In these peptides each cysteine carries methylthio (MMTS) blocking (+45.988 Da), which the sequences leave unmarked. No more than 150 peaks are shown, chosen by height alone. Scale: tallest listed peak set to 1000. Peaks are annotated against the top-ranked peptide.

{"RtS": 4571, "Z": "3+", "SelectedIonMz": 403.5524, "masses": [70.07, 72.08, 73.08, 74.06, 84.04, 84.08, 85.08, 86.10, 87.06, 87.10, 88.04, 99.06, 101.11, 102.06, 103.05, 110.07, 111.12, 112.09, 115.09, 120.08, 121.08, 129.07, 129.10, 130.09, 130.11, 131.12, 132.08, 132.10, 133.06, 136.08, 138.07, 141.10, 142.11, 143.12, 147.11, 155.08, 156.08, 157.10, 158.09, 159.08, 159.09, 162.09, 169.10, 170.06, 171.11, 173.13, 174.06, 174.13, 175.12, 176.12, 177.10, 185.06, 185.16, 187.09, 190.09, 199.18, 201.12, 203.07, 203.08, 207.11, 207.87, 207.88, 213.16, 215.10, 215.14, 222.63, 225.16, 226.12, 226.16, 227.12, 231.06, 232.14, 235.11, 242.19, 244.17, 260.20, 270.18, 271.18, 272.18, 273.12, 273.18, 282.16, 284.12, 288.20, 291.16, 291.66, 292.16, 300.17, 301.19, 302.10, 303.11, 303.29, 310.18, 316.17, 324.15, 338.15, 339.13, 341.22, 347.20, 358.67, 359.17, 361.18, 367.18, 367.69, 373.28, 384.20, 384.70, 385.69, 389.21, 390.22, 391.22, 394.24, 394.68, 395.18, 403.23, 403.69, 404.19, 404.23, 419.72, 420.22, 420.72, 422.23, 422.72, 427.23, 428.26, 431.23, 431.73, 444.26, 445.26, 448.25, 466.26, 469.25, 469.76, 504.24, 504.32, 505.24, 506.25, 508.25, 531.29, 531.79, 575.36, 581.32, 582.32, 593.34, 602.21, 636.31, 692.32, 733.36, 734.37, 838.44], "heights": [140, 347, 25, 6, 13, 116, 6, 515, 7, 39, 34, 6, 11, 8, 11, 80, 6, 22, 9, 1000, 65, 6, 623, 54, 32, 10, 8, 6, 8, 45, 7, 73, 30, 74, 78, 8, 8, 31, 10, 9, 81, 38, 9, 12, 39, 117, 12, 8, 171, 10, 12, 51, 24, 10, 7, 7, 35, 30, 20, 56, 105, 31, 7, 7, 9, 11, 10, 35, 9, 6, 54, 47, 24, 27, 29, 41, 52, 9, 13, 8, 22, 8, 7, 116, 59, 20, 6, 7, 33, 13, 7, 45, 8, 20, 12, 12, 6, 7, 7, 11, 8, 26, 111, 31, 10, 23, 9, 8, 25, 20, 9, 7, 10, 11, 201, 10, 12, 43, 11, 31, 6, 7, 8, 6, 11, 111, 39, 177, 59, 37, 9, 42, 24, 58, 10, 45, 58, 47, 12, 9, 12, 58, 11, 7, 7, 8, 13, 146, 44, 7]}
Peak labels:
175.12  y1 +R
232.14  y2 +G
361.18  y3 +E
508.25  y4 +F
636.31  y5 +Q
733.36  y6 +P
367.18  y6^2+
431.23  y7^2+ +K
531.29  y9^2+ +SI
235.11  b2 +FS
158.09  y1-17
358.67  y6-17^2+
422.23  y7-18^2+
422.72  y7-17^2+
207.11  a2
173.13  int SI-28
201.12  int SI
226.12  int PQ
226.16  int KP
242.19  int IK
70.07  P immonium
84.04  E-18 immonium
84.08  K-17 immonium
86.10  L/I immonium
101.11  K immonium
102.06  E immonium
112.09  R-17 immonium
120.08  F immonium
85.08  K-17 immonium isotope
87.10  L/I immonium isotope
121.08  F immonium isotope
174.13  int SI-28 isotope
176.12  y1 isotope
227.12  int PQ isotope
359.17  y6-17^2+ isotope
367.69  y6^2+ isotope
431.73  y7^2+ isotope
531.79  y9^2+ isotope
734.37  y6 isotope
Best hit: FSIKPQFEGR [99%]
Share of listed intensity explained: 44%; Cleavages seen: 9 of 9; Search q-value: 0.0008; Source protein: Nucleolar protein 8 (Nol8, Q3UHX0); Location: 834-843; Taxon: Mus musculus; Order not shown by the fragments: none
Probable second peptide in the scan: VGIVAWHPTAR, 3+, precursor 402.90. Ions: b2 157.10, b3 270.18, y3 347.20, y4 444.26, y5 581.32

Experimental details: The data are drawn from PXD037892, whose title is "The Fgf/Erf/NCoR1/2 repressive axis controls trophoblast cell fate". In terms of species, the sample is from Mus musculus. Sample details: strain: TSGFP trophoblast stem cell line; material: trophoblast stem cells; genotype: Tbl1x-3xFlag overexpression; treatment: PD0325901; dose: 3 µM; extract: anti-FLAG co-immunoprecipitation of nuclear extract, on-bead digest; method: Q Exactive HF. Proteins were proteolysed with trypsin. Fragmentation type: HCD.